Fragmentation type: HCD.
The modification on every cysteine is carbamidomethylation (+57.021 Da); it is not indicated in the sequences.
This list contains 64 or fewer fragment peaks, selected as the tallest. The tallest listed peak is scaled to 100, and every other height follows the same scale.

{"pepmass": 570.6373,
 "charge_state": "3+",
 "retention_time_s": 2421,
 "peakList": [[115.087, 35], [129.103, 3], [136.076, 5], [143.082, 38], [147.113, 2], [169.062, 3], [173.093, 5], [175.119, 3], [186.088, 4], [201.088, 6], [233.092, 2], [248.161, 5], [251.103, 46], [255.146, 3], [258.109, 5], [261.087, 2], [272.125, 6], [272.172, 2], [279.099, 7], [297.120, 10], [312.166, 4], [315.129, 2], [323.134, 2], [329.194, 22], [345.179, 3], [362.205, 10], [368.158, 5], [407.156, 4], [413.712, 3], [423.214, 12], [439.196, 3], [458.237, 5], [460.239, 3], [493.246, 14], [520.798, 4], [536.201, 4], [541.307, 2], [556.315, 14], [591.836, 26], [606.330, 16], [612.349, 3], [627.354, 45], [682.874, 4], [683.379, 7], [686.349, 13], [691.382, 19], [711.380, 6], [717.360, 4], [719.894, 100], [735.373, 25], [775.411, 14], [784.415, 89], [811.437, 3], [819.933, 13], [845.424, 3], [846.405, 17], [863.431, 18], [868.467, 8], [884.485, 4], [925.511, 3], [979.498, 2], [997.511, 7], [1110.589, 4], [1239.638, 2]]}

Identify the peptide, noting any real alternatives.
AAEGQAAARRGSPAFLH [high, 99%]

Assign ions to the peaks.
a2 115.087
b2 143.082
internal-AE-CO 173.093
internal-GQ 186.088
internal-AE 201.088
internal-AEG 258.109
b3 272.125
b9++ 413.712
b5-H2O 439.196
y9++ 520.798
y10++ 556.315
y11++ 591.836
y12++ 627.354
y13-NH3++ 682.874
y13++ 691.382
y14-NH3++ 711.380
y14++ 719.894
y15-H2O++ 775.411
y15++ 784.415
y16++ 819.933
y8 884.485